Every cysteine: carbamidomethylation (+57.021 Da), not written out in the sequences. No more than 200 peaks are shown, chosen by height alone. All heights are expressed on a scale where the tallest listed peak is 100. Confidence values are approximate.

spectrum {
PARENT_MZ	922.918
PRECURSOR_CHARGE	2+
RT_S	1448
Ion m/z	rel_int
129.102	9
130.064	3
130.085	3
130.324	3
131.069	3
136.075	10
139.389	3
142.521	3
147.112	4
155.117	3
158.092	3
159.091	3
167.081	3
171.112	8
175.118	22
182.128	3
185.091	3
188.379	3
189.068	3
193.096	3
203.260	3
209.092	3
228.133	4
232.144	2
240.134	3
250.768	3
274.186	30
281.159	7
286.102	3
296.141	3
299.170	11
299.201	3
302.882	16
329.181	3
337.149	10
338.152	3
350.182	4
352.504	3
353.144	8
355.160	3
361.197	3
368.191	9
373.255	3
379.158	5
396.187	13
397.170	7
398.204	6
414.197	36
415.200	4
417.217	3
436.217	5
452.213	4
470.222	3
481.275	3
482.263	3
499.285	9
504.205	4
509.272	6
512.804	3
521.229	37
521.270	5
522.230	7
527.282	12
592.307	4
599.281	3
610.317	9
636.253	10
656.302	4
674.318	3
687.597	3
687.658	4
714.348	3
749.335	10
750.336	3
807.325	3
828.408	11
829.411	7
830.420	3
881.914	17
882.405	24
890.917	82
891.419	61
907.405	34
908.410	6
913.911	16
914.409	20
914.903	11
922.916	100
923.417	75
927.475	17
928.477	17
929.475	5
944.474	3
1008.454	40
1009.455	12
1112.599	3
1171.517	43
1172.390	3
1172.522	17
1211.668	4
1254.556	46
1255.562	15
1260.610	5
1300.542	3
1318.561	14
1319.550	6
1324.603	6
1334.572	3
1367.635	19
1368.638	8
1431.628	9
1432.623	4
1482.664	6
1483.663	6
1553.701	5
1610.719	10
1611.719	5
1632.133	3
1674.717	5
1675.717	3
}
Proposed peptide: (+42.01)-KGADIM(+15.99)YTGTLDCWR (confidence 65%) / K(+42.01)GADIM(+15.99)YTGTLDCWR (confidence 30%)
Positional isomers that this scan does not fully resolve.
Fragment ions for the first candidate: 175.12: y1, 361.20: y2, 521.23: y3, 636.25: y4, 749.34: y5, 907.41: y7, 1008.45: y8, 1171.52: y9, 1318.56: y10, 1431.63: y11, 1674.72: y14, 171.11: b1, 228.13: b2, 299.17: b3, 414.20: b4, 527.28: b5, 674.32: b6, 1324.60: b12, 158.09: y1-NH3, 504.21: y3-NH3, 1254.56: y10-CH4SO, 1300.54: y10-H2O, 1367.64: y11-CH4SO, 1482.66: y12-CH4SO, 1553.70: y13-CH4SO, 1610.72: y14-CH4SO, 281.16: b3-H2O, 396.19: b4-H2O, 397.17: b4-NH3, 509.27: b5-H2O, 610.32: b6-CH4SO, 656.30: b6-H2O, 1260.61: b12-CH4SO, 499.29: a5, 890.92: parent-CH4SO++, 913.91: parent-H2O++, 914.41: parent-NH3++, 922.92: parent++, 136.08: imm Y, 159.09: imm W, 415.20: b4 13C, 522.23: y3 13C, 750.34: y5 13C, 891.42: parent-CH4SO++ 13C, 908.41: y7 13C, 914.90: parent-NH3++ 13C, 923.42: parent++ 13C, 1009.46: y8 13C, 1172.52: y9 13C, 1255.56: y10-CH4SO 13C, 1368.64: y11-CH4SO 13C, 1432.62: y11 13C, 1483.66: y12-CH4SO 13C, 1611.72: y14-CH4SO 13C, 1675.72: y14 13C

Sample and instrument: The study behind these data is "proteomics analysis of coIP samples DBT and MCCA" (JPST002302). Organism of origin: Mus musculus. The sample: genotype: wild type; treatment: anti-MCCA antibody pull-down. Enzyme used for proteolysis: trypsin. Which instrument and fragmentation? Q Exactive and HCD.